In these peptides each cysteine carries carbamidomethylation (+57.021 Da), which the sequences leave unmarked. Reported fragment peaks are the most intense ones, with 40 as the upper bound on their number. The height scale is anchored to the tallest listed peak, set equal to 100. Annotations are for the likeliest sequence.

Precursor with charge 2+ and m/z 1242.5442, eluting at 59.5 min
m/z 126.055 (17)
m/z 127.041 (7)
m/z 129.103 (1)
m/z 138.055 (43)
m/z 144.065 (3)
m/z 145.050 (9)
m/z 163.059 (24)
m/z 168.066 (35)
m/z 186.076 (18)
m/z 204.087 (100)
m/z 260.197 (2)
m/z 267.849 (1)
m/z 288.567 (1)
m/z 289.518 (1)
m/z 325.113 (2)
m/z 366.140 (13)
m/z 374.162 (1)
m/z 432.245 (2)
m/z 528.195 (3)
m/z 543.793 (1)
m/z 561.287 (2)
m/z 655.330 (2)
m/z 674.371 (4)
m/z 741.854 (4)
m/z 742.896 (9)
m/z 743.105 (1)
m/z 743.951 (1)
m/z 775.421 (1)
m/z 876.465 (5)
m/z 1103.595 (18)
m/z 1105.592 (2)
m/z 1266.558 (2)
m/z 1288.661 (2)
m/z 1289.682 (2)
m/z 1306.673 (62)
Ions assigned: 260.197 [y2], 432.245 [y4], 561.287 [y5], 674.371 [y6], 775.421 [y7], 876.465 [y8], 129.103 [y1-H2O], 655.330 [b6-NH3], 138.055 [ox HexNAc fragment], 144.065 [ox HexNAc fragment], 168.066 [ox HexNAc-2H2O], 186.076 [ox HexNAc-H2O], 204.087 [ox HexNAc], 366.140 [ox HexHexNAc], 528.195 [ox Hex2HexNAc], 1103.595 [Y0], 1306.673 [Y1]
Ranked matches:
1) LN(+1378.48)TTLEGDLK picked at isotope +2, 90%
Mods: an N-glycan of composition HexNAc2Hex6 on N2
Elemental formula: C99H168N14O58
Calculated mass: 2481.0627 Da
Matched intensity: 78%
Cleavages seen: 6 of 9

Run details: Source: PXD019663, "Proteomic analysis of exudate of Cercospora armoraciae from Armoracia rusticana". The sample was taken from Cercospora armoraciae. Experimental condition: material: hyphal exudate droplets; medium: potato dextrose agar; time: 20 days growth. Digest: trypsin. Data acquired on Orbitrap Fusion Lumos.